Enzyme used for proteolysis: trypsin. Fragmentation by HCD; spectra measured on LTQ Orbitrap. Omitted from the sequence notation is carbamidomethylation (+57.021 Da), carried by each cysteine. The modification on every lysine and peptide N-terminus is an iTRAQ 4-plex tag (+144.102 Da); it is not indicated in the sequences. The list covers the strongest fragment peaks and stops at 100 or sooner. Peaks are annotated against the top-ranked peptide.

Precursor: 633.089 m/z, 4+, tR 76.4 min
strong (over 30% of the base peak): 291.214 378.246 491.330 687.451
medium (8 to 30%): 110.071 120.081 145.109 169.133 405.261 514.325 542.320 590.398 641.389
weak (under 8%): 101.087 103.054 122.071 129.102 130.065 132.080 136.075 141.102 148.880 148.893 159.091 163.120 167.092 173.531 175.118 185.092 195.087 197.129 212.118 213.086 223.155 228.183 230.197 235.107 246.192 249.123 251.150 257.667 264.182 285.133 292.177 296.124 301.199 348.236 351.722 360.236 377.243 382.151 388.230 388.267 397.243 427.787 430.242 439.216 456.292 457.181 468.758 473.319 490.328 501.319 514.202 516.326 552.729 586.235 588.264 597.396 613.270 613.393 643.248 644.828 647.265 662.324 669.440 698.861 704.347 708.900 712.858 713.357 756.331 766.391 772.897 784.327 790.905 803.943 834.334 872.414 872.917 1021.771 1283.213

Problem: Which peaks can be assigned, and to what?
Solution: 291.214 [y1 +K], 378.246 [y2 +S], 491.330 [y3 +I], 590.398 [y4 +V], 687.451 [y5 +P], 292.177 [b1 +F], 405.261 [b2 +L], 542.320 [b3 +H], 641.389 [b4 +V], 712.858 [b11++], 872.414 [b14++ +FDG], 360.236 [y2-H2O], 473.319 [y3-H2O], 669.440 [y5-H2O], 468.758 [b7-H2O++], 264.182 [a1], 514.325 [a3], 613.393 [a4], 167.092 [int. GH-CO], 169.133 [int. VP-CO], 185.092 [int. PD-CO], 195.087 [int. GH], 197.129 [int. VP], 213.086 [int. PD], 223.155 [int. LH-CO], 249.123 [int. TF], 251.150 [int. LH], 285.133 [int. HF], 397.243 [int. PVIS], 457.181 [int. GHFD], 647.265 [int. PDTFEG], 110.071 [imm(H)], 120.081 [imm(F)], 145.109 [cleaved tag], 713.357 [b11++ isotope], 872.917 [b14++ isotope]

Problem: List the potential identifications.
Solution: FLHVPDTFEGHFDGVPVISK (confidence 99%)

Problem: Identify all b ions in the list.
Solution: b1, b2, b3, b4, b11 and b14.

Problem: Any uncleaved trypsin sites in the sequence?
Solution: None.

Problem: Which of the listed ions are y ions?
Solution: y1, y2, y3, y4 and y5.

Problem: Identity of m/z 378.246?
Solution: It is y2 at m/z 378.246: the last 2 residues (SK), charge 1+.